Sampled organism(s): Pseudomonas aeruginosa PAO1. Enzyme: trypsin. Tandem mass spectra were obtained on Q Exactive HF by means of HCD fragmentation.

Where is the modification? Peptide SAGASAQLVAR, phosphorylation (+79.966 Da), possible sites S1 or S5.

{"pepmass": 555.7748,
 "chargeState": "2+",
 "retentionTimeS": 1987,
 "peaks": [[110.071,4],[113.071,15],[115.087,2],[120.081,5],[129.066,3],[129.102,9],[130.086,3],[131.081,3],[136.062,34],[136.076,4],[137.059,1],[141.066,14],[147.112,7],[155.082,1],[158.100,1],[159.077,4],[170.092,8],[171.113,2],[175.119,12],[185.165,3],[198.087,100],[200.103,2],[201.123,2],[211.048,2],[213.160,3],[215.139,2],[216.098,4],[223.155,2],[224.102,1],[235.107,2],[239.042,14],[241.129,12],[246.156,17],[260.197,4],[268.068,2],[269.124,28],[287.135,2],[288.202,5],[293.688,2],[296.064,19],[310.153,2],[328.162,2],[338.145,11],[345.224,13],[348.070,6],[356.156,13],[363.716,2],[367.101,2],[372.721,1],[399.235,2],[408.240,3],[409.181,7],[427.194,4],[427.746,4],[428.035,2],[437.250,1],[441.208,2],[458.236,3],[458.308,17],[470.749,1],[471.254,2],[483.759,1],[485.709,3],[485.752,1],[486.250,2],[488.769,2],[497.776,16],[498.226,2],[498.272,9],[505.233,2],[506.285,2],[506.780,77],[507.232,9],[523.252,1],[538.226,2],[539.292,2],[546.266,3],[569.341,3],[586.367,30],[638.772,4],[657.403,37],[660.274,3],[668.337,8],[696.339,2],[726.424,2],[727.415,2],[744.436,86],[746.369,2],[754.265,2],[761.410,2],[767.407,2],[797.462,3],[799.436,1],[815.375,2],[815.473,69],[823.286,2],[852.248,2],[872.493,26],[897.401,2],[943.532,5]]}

The answer is S1, corresponding to S[Phospho]AGASAQLVAR. The signal assigned to y7 at 744.436, y8 at 815.473 and y9 at 872.493 is compatible with S1 and not with S5.

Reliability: good, 90%
What each peak is: 175.119 y1 | 246.156 y2 | 345.224 y3 | 458.308 y4 | 586.367 y5 | 293.688 y5^2 | 657.403 y6 | 744.436 y7 | 372.721 y7^2 | 815.473 y8 | 408.240 y8^2 | 872.493 y9 | 943.532 y10 | 239.042 b2 | 296.064 b3 | 367.101 b4 | 569.341 y5-NH3 | 726.424 y7-H2O | 727.415 y7-NH3 | 363.716 y7-H2O^2 | 797.462 y8-H2O | 399.235 y8-H2O^2 | 427.746 y9-H2O^2 | 141.066 b2-H3PO4 | 198.087 b3-H3PO4 | 269.124 b4-H3PO4 | 356.156 b5-H3PO4 | 427.194 b6-H3PO4 | 668.337 b8-H3PO4 | 767.407 b9-H3PO4 | 211.048 a2 | 268.068 a3 | 506.780 parent-H3PO4^2 | 129.066 internal AG | 131.081 internal AS-CO | 159.077 internal AS | 171.113 internal VA | 185.165 internal LV-CO | 200.103 internal AQ | 213.160 internal LV | 216.098 internal GAS | 287.135 internal SAQ